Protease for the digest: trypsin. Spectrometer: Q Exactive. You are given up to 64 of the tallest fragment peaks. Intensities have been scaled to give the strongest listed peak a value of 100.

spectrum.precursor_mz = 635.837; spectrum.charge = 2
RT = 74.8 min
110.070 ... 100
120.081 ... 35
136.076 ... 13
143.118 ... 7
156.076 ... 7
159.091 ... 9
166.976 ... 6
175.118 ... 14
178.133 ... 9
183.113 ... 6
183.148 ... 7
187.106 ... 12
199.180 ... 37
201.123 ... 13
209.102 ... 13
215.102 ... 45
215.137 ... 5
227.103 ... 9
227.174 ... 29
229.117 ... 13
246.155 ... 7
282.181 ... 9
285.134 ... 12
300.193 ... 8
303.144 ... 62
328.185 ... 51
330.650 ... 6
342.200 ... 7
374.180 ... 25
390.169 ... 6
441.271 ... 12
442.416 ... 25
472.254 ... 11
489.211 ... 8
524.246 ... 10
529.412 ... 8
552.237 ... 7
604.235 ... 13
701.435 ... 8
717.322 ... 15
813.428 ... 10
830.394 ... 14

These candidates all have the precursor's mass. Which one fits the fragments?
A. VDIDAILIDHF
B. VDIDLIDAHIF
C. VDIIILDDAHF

(C)

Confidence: confident
Ions assigned:
H immonium 110.070
y2 303.144
b3 328.185
b2 215.102
II-CO internal 199.180
F immonium 120.081
II internal 227.174
y3 374.180
y6 717.322
y7 830.394
AH internal 209.102
DI-CO internal 201.123
y5 604.235
DI internal 229.117
y2-H2O 285.134
b4 441.271
a2 187.106
y8++ 472.254
y4 489.211
a3 300.193
DII internal 342.200